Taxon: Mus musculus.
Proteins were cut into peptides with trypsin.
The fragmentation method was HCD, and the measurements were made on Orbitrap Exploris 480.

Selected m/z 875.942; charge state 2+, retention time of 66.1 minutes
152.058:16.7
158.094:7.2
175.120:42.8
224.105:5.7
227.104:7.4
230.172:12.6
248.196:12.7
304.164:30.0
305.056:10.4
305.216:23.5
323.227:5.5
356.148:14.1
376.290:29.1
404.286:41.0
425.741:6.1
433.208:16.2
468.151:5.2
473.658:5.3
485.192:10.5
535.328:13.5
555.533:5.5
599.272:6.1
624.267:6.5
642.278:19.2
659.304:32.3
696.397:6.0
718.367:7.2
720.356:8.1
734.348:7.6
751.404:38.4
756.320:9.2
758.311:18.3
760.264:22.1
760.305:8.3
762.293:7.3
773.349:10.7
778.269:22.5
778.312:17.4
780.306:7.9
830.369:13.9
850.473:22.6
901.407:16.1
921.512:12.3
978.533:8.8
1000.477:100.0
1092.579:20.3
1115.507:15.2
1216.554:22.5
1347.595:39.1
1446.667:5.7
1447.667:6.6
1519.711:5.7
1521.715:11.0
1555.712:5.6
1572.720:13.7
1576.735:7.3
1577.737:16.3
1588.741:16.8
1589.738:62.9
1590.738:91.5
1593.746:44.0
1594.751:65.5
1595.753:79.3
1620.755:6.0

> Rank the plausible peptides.
[+304.2071]-VMTDVAGNPEEER
Reliability: very strong
Could also be: none in contention

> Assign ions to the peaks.
158.094 -> y1-NH3 | 175.120 -> y1 | 227.104 -> int PE | 304.164 -> y2 | 305.216 -> intact tag | 356.148 -> int PEE | 376.290 -> a1 | 404.286 -> b1 | 433.208 -> y3 | 485.192 -> int PEEE | 535.328 -> b2 | 642.278 -> y5-NH3 | 659.304 -> y5 | 751.404 -> b4 | 756.320 -> y6-NH3 | 773.349 -> y6 | 830.369 -> y7 | 850.473 -> b5 | 901.407 -> y8 | 921.512 -> b6 | 978.533 -> b7 | 1000.477 -> y9 | 1092.579 -> b8 | 1115.507 -> y10 | 1216.554 -> y11 | 1347.595 -> y12

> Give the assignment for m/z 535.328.
m/z 535.328, ion b2, the first 2 residues (VM), charge 1+.